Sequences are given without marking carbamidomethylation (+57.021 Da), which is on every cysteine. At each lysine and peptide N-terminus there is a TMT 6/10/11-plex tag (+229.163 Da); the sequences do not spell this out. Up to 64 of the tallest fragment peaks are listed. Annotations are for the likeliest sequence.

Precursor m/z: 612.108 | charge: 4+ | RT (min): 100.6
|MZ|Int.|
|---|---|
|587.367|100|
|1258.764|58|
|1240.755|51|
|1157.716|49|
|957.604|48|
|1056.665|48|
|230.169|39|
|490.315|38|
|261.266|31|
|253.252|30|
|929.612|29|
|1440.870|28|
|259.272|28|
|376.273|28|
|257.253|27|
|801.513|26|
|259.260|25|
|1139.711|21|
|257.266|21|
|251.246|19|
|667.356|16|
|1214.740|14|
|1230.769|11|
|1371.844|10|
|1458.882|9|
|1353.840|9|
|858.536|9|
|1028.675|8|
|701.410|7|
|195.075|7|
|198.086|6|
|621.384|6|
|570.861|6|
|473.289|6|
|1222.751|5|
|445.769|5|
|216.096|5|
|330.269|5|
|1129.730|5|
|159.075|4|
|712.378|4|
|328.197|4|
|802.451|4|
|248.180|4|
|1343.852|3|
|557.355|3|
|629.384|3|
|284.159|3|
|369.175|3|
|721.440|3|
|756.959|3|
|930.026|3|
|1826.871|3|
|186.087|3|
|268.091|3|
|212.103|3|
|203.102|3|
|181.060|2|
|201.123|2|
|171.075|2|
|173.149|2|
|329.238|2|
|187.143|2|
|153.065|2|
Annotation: 159.075 = int(SA); 186.087 = int(AN); 198.086 = int(NT-H2O); 201.123 = int(VT); 203.102 = int(TT); 212.103 = int(NP); 216.096 = int(NT); 230.169 = cleaved tag; 329.238 = b1+; 376.273 = y1+; 473.289 = y2-NH3+; 490.315 = y2+; 587.367 = y3+; 701.410 = y4+; 721.440 = b10-NH3++; 756.959 = b11-NH3++; 801.513 = b3+; 802.451 = y5+; 858.536 = b4+; 929.612 = a5+; 930.026 = b14++; 957.604 = b5+; 1028.675 = a6+; 1056.665 = b6+; 1129.730 = a7+; 1139.711 = b7-H2O+; 1157.716 = b7+; 1230.769 = a8+; 1240.755 = b8-H2O+; 1258.764 = b8+; 1343.852 = a9+; 1353.840 = b9-H2O+; 1371.844 = b9+; 1440.870 = b10-H2O+; 1458.882 = b10+
Best candidate: VKN(deam)GVVTTISANTNPNK, very high
Theoretical neutral mass: 2444.4207 Da
Cleavages seen: 14 of 16
From protein: Hemicentin (MGAL_10B047027, A0A8B6FU41)
Organism: Mytilus galloprovincialis
Stretches of unproven order: K2-N3, A11-N12

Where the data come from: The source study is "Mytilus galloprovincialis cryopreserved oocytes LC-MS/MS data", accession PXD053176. Sample species: Mytilus galloprovincialis. Conditions of this sample: material: oocytes; multiplexed conditions: seawater control, DMSO 1.5 M, ethylene glycol 1.5 M, each cryoprotectant with flash freezing or monitored slow freezing; fraction: 7. Proteolytic enzyme: trypsin. MS/MS acquired on LTQ Orbitrap Elite.